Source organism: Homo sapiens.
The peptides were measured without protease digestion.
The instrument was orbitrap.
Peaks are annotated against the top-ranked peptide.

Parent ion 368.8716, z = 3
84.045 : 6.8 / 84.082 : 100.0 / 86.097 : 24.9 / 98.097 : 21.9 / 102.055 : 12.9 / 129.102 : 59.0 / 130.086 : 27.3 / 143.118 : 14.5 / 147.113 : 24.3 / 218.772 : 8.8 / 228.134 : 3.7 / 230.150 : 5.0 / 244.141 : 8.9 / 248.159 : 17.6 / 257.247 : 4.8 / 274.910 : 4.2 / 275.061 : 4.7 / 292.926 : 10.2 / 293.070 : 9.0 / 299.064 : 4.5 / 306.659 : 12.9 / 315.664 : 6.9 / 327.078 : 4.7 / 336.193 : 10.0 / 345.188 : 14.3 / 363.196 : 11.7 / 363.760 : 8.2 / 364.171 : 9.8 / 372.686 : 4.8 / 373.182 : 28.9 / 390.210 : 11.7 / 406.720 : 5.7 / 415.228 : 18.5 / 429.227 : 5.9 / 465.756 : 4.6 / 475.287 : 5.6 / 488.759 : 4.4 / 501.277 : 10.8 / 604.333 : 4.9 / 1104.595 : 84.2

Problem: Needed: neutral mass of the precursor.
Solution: 1103.593 Da, calculated as (m/z − 1.00728) × 3.

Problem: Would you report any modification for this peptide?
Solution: None.

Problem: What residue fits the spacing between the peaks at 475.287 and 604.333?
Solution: The gap amounts to 129.046; the matching residue is glutamate (E) at residue mass 129.043.

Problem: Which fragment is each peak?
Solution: 84.082: K-NH3 immonium | 1104.595: precursor | 129.102: y1-H2O | 373.182: b3 | 130.086: y1-NH3 | 86.097: L/I immonium | 147.113: y1 | 248.159: y2 | 345.188: a3 | 306.659: b5-H2O²⁺ | 102.055: E immonium | 363.196: precursor-NH3³⁺ | 501.277: b4 | 364.171: b6-NH3²⁺ | 244.141: b2 | 315.664: b5²⁺ | 84.045: E-H2O immonium | 429.227: b7²⁺ | 475.287: y4 | 230.150: y2-H2O | 604.333: y5 | 372.686: b6²⁺

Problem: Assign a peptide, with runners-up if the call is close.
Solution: RSEKENLTK
Certainty: 99%